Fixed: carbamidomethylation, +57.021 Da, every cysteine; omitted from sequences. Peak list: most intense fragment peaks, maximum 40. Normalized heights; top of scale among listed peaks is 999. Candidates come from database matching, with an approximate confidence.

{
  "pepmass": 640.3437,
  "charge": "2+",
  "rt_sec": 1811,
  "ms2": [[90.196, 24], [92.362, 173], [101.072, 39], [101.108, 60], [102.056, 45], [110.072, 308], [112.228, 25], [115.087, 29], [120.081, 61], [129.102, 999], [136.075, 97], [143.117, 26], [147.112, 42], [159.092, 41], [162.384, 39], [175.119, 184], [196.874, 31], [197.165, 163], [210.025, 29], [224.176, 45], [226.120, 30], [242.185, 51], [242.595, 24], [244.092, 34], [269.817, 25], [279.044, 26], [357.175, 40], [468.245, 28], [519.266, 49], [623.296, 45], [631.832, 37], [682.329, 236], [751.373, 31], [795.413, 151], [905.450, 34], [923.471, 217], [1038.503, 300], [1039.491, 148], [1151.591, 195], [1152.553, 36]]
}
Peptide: KLDQLYGTWR
Estimated confidence: 99%
Elemental formula: C59H90N16O16; Error: +0.6 ppm; Explained intensity: 43%; Cleavages seen: 7 of 9
Peaks accounted for:
101.072,imm(Q)
101.108,a1
136.075,imm(Y)
159.092,imm(W)
175.119,y1
224.176,b2-H2O
242.185,b2
244.092,int. DQ
357.175,int. LDQ
468.245,b4-NH3
519.266,y4
631.832,p-NH3++
682.329,y5
795.413,y6
923.471,y7
1038.503,y8
1151.591,y9

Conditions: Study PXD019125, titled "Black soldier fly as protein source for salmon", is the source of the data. The sample material stems from Salmo salar. Skin mucus soluble protein (20 µg in PBS, pH 8 with ammonium bicarbonate) digested with trypsin overnight; nanoLC (Ultimate 3000) coupled to Q Exactive LC-MS/MS; MaxQuant label-free (MaxLFQ) quantification against salmon proteome. The digestion used trypsin. Instrument used: Q Exactive. Fragmentation used: HCD.